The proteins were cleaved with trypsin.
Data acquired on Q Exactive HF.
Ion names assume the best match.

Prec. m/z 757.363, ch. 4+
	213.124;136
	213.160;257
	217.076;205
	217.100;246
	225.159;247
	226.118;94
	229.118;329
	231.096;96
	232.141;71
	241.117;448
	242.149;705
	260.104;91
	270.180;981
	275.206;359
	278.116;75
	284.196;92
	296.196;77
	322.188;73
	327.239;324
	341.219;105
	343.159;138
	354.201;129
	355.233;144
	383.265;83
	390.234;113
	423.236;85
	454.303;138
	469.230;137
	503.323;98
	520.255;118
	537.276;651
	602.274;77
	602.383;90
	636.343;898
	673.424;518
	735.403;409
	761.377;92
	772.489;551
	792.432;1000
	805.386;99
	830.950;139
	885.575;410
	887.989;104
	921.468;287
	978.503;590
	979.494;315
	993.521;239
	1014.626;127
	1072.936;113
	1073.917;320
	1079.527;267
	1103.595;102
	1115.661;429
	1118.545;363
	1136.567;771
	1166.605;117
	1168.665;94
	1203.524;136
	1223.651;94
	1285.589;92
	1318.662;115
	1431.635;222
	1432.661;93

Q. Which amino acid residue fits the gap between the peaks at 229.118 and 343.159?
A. The two peaks differ by 114.041; this matches asparagine (N), residue mass 114.043.

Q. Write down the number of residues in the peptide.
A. Length: 27 residues.

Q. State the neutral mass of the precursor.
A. The calculation (m/z − 1.00728) × 4 returns 3025.423 Da.

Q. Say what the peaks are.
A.
m/z 322.188: y2 +FR
m/z 423.236: y3 +T
m/z 537.276: y4 +N
m/z 636.343: y5 +V
m/z 735.403: y6 +V
m/z 792.432: y7 +G
m/z 921.468: y8 +E
m/z 978.503: y9 +G
m/z 1079.527: y10 +T
m/z 1136.567: y11 +G
m/z 229.118: b2 +DL
m/z 343.159: b3 +N
m/z 1431.635: b12
m/z 520.255: y4-NH3
m/z 1118.545: y11-H2O
m/z 1318.662: y13-H2O

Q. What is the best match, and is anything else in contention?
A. DLNYDIHLENGFMQSIGTGEGVVNTFR [99%]

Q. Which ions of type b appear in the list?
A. b2, b3 and b12.

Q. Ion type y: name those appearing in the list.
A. y2, y3, y4, y5, y6, y7, y8, y9, y10 and y11.

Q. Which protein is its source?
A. TIGR00266 family protein (IGS65_006225, A0AAX1K0N3), residues 183 to 209.